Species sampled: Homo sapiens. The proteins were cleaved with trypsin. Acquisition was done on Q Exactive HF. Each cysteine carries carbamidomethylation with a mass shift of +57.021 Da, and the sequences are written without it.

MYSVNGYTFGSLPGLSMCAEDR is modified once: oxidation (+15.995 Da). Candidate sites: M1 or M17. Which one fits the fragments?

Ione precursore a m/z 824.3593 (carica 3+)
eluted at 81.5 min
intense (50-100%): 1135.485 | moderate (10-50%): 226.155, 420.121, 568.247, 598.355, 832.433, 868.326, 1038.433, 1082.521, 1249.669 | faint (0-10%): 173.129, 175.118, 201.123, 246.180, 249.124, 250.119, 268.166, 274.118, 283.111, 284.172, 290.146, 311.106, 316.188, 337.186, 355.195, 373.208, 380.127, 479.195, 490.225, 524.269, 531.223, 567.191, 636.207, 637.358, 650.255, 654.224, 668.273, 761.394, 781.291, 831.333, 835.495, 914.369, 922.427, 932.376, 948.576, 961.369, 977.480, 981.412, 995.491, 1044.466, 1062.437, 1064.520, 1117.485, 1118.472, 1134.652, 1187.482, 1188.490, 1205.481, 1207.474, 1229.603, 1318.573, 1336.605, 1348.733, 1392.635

The fragment evidence, y7 at 868.326, y9 at 1038.433 and y10 at 1135.485, agrees with M1 but not with M17. The site is M1, that is, M(ox)YSVNGYTFGSLPGLSMCAEDR.

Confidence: very high, 99%
Assignments: 1135.485 y10 | 868.326 y7 | 1038.433 y9 | 568.247 y10^2+ | 914.369 b8-18 | 650.255 y5 | 781.291 y6 | 1205.481 b11-18 | 175.118 y1 | 981.412 y8 | 932.376 b8 | 311.106 b2 | 283.111 a2 | 355.195 internal-GSLP | 831.333 b7 | 290.146 y2 | 1118.472 b10-18 | 268.166 internal-LPG | 479.195 b4-18 | 668.273 b6 | 490.225 y4 | 1392.635 y13 | 249.124 internal-TF | 1117.485 y10-18 | 201.123 internal-SL | 173.129 internal-SL-28 | 380.127 b3-18 | 1318.573 b12-18